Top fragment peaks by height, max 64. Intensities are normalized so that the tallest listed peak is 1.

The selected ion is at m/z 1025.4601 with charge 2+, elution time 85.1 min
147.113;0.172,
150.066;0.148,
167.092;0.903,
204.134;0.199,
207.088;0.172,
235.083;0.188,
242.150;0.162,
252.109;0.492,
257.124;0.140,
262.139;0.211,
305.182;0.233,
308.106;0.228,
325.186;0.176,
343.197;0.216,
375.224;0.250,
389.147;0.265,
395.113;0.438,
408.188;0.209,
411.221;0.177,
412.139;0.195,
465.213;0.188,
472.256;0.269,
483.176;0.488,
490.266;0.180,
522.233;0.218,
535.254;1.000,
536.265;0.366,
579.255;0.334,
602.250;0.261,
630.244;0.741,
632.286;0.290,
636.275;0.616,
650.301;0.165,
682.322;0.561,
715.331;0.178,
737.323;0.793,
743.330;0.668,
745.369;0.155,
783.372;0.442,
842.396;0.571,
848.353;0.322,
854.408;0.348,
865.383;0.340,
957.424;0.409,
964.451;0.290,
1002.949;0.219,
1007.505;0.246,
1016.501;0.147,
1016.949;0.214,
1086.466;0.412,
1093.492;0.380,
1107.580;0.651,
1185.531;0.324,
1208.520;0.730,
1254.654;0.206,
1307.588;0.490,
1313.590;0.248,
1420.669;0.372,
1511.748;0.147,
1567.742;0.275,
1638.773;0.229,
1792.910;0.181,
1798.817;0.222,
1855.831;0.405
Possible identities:
1) (cam)-HGC(cam)AFLVDEVQTGGGC(cam)TGK (60%)
2) H(cam)GC(cam)AFLVDEVQTGGGC(cam)TGK (30%)
Positional isomers that this scan does not fully resolve.
Protein match: 4-aminobutyrate aminotransferase, mitochondrial (Abat, P61922); Protein positions: 319-337; Organism: Mus musculus; Precursor neutral mass: 2048.906 Da
Ion assignments under the best match:
m/z 147.113: y1
m/z 167.092: a1
m/z 204.134: y2
m/z 252.109: b2
m/z 305.182: y3
m/z 412.139: b3
m/z 465.213: y4
m/z 483.176: b4
m/z 522.233: y5
m/z 579.255: y6
m/z 602.250: a5
m/z 630.244: b5
m/z 636.275: y7
m/z 715.331: a6
m/z 737.323: y8
m/z 743.330: b6
m/z 842.396: b7
m/z 848.353: y9-NH3
m/z 865.383: y9
m/z 957.424: b8
m/z 964.451: y10
m/z 1016.949: p-NH3²⁺
m/z 1086.466: b9
m/z 1093.492: y11
m/z 1185.531: b10
m/z 1208.520: y12
m/z 1307.588: y13
m/z 1313.590: b11
m/z 1420.669: y14
m/z 1567.742: y15
m/z 1638.773: y16
m/z 1798.817: y17
m/z 1855.831: y18

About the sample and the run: The specimen is from Mus musculus. Sample conditions: genotype: wild type. Proteolysis: trypsin. Recorded with HCD fragmentation (instrument: Q Exactive Plus).